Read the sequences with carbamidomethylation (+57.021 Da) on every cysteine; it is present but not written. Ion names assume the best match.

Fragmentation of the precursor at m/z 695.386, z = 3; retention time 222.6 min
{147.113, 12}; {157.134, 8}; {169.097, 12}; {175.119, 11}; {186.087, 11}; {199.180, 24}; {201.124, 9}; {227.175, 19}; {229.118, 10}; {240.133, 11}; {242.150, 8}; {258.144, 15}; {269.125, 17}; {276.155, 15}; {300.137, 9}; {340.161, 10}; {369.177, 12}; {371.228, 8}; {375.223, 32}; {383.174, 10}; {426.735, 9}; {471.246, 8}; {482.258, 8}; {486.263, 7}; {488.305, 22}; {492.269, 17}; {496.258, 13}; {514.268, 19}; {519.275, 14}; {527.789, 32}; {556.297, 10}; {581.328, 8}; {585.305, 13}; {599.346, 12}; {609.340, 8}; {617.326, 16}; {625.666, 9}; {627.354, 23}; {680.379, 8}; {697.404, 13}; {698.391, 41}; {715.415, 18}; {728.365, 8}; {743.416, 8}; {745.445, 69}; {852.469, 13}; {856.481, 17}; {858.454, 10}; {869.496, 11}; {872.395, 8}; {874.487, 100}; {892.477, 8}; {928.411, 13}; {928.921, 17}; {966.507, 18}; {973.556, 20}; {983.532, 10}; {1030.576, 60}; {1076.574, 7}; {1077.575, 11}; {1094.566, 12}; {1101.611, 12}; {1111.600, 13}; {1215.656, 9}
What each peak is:
| m/z | ion |
|---|---|
| 147.113 | y1 +K |
| 276.155 | y2 +E |
| 375.223 | y3 +V |
| 488.305 | y4 +I |
| 745.445 | y7 +GSL |
| 874.487 | y8 +E |
| 973.556 | y9 +V |
| 1030.576 | y10 +G |
| 1101.611 | y11 +A |
| 1215.656 | y12 +N |
| 514.268 | b5 |
| 627.354 | b6 +I |
| 698.391 | b7 +A |
| 869.496 | b8 +K[+43.0058] |
| 983.532 | b9 +N |
| 492.269 | b9++ |
| 527.789 | b10++ +A |
| 1111.600 | b11 +G |
| 556.297 | b11++ |
| 258.144 | y2-H2O |
| 856.481 | y8-H2O |
| 496.258 | b5-H2O |
| 609.340 | b6-H2O |
| 680.379 | b7-H2O |
| 852.469 | b8-NH3 |
| 426.735 | b8-NH3++ |
| 966.507 | b9-NH3 |
| 519.275 | b10-NH3++ |
| 1094.566 | b11-NH3 |
| 169.097 | int(PA) |
| 186.087 | int(NA) |
| 199.180 | int(LI-CO) |
| 201.124 | int(SL) |
| 227.175 | int(LI) |
| 229.118 | int(VE) |
| 300.137 | int(PAM) |
| 371.228 | int(GSLI) |
| 585.305 | int(PAMTIA) |
Proposed sequence: IPAMTIAK[+43.0058]NAGVEGSLIVEK, 90%; [+43.0058]-IPAMTIAKNAGVEGSLIVEK, 5%
Positional isomers that this scan does not fully resolve.
Calculated mass: 2083.1347 Da; Intensity explained: 74%; Bond coverage: 13 of 19; Stretches of unproven order: I1-T5, G14-L16

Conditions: Taxonomy: Homo sapiens. Sample details: strain: LoVo. Peptides were generated by digestion with trypsin. The data were collected using HCD fragmentation.